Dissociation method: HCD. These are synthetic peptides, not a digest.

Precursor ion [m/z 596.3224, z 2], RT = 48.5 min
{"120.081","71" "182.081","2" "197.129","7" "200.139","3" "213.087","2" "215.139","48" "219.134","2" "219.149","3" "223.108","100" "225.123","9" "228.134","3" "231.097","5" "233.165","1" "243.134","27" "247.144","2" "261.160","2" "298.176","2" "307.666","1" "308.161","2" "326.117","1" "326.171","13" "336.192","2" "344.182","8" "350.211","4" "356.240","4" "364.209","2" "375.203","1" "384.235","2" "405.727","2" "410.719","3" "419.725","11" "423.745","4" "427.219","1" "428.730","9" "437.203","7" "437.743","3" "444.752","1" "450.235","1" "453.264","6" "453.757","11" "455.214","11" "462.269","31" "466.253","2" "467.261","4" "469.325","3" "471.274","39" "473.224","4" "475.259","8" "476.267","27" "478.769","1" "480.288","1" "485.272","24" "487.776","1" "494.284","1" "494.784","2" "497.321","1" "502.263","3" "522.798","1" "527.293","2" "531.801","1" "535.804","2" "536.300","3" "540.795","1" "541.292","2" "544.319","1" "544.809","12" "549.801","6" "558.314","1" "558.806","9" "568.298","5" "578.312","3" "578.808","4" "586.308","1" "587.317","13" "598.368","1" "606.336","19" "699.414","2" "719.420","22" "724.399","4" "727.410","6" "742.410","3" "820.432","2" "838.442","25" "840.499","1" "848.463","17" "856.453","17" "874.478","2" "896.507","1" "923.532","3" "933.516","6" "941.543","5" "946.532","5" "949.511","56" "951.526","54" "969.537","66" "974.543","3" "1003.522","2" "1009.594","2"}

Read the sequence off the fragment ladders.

Neutral precursor mass: 1190.630 Da, from m/z 596.3224 at charge 2+.

From a start of water plus a proton (19.018), the y ions read from the C-terminal end:
y2 223.108: +204.090 = a gap, perhaps F + G
y3 336.192: +113.084 = L/I
y4 450.235: +114.043 = N
y5 606.336: +156.101 = R
y6 719.420: +113.084 = L/I
y7 848.463: +129.043 = E
y8 949.511: +101.048 = T
MH+ exceeds the last y ion by 242.13, corresponding to a gap, perhaps E + L/I, or K + N

For the b series, read from the N-terminus and start from a proton (1.007):
b2 243.134: +242.127 = a gap, perhaps E + L/I, or K + N
b3 344.182: +101.048 = T
b4 473.224: +129.042 = E
b5 586.308: +113.084 = L/I
b6 742.410: +156.102 = R
b7 856.453: +114.043 = N
b8 969.537: +113.084 = L/I
Last b -> MH+ - H2O (whole peptide): 204.09 = a gap, perhaps F + G

Sequence with mass gaps: <gap 242.127>TELRNL<gap 204.090>. Each L may be isoleucine.

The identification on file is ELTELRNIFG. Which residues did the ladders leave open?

The gap of 242.127 is EL, calculated 242.127.
The gap of 204.090 is FG, calculated 204.090.
Total: 1190.630 Da calculated, 1190.630 Da from the precursor.

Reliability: 99%
Ion assignments: 120.081 = imm F, 200.139 = int(NI-CO), 213.087 = int(TE-H2O), 215.139 = a2, 223.108 = y2, 225.123 = b2-H2O, 228.134 = int(NI), 231.097 = int(TE), 233.165 = int(IF-CO), 243.134 = b2, 261.160 = int(IF), 326.171 = b3-H2O, 336.192 = y3, 344.182 = b3, 375.203 = int(NIF), 384.235 = int(LRN), 419.725 = b7-H2O(2+), 428.730 = b7(2+), 450.235 = y4, 455.214 = b4-H2O, 466.253 = y8-H2O(2+), 473.224 = b4, 475.259 = y8(2+), 476.267 = b8-H2O(2+), 485.272 = b8(2+), 497.321 = int(LRNI), 522.798 = y9-H2O(2+), 531.801 = y9(2+), 549.801 = b9-H2O(2+), 558.314 = a5, 558.806 = b9(2+), 568.298 = b5-H2O, 586.308 = b5, 587.317 = precursor-H2O(2+), 606.336 = y5, 719.420 = y6, 724.399 = b6-H2O, 742.410 = b6, 838.442 = b7-H2O, 848.463 = y7, 856.453 = b7, 941.543 = a8, 949.511 = y8, 951.526 = b8-H2O, 969.537 = b8